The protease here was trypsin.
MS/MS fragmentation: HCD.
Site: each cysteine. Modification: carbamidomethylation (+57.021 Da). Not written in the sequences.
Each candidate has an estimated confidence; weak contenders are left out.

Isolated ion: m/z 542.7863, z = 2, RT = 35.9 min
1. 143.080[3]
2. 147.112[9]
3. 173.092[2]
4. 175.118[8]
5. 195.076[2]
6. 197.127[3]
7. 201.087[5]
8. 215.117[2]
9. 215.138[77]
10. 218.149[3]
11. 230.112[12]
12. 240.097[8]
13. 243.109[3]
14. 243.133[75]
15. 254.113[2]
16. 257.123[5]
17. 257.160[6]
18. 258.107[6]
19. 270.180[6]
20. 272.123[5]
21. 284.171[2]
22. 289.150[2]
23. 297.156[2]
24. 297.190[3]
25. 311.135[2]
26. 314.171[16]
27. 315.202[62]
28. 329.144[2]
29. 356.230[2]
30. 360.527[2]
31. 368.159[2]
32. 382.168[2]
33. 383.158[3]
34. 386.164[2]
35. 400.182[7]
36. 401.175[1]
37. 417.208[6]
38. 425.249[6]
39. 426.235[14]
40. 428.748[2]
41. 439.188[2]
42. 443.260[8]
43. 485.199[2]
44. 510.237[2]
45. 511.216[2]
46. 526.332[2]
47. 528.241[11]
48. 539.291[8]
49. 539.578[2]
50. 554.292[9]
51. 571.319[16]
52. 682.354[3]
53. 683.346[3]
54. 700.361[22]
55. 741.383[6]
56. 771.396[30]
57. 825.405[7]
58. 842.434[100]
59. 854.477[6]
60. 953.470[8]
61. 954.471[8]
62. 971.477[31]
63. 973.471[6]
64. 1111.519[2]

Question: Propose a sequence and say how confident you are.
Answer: IEAAEQQPAK
Estimated confidence: 0.99
Close rivals: n/a

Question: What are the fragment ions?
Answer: int AA at 143.080, y1 at 147.112, int EA-CO at 173.092, int EA at 201.087, a2 at 215.138, y2 at 218.149, int EQ-CO at 230.112, int EQ-H2O at 240.097, b2 at 243.133, int EAA-H2O at 254.113, int QQ at 257.123, int EQ at 258.107, int EAA at 272.123, int QPA at 297.156, y3-H2O at 297.190, int AEQ-H2O at 311.135, b3 at 314.171, y3 at 315.202, int AEQ at 329.144, int EQQ at 386.164, int AAEQ at 400.182, y4-H2O at 425.249, y4-NH3 at 426.235, y4 at 443.260, y5-NH3 at 554.292, y5 at 571.319, y6-H2O at 682.354, y6 at 700.361, y7 at 771.396, y8-NH3 at 825.405, y8 at 842.434, y9-H2O at 953.470, y9-H2O isotope at 954.471, y9 at 971.477

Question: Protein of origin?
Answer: ATP synthase epsilon chain (atpC, Q6MGM8, Bdellovibrio bacteriovorus), residues 130 to 139.

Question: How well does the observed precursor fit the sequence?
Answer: Against the calculated m/z of 542.7853, the error is +1.9 ppm.